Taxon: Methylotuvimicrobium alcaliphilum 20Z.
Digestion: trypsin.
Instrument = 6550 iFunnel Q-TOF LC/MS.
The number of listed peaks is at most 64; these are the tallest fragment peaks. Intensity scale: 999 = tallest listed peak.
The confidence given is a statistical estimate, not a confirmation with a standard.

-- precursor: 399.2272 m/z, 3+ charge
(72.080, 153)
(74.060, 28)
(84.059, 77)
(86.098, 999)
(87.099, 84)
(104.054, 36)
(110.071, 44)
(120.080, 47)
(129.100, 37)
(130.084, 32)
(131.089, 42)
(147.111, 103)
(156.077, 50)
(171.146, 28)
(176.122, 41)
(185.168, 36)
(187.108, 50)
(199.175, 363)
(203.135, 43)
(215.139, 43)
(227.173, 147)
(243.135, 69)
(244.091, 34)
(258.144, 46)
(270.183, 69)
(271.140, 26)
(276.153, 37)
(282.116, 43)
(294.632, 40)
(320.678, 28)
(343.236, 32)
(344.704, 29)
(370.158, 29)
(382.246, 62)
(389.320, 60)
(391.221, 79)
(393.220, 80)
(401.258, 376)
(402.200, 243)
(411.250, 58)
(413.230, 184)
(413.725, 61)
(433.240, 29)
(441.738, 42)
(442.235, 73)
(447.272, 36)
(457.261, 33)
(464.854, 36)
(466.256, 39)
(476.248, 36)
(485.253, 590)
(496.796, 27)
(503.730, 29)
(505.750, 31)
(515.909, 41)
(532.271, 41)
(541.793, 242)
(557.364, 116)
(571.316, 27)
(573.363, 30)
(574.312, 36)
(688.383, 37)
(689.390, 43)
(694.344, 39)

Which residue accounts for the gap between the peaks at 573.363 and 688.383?
The interval measures 115.020 and matches aspartate (D), residue mass 115.027.

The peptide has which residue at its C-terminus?
K = lysine.

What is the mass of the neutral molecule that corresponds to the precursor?
Neutral mass: 1194.660 Da; formula: (m/z − 1.00728) × 3.

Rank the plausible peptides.
LLSGHDIAIEK [0.99]

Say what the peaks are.
74.060: y1++
86.098: imm. L/I
110.071: imm. H
130.084: y1-NH3
147.111: y1
215.139: IE-CO internal
227.173: b2
243.135: IE internal
258.144: y2-H2O
276.153: y2
344.704: y6++
393.220: parent-H2O+++
413.230: y7++
441.738: y8++
476.248: y9-H2O++
485.253: y9++
541.793: y10++
573.363: y5
688.383: y6

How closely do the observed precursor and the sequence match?
Calculated m/z 399.2276 implies an error of -0.9 ppm.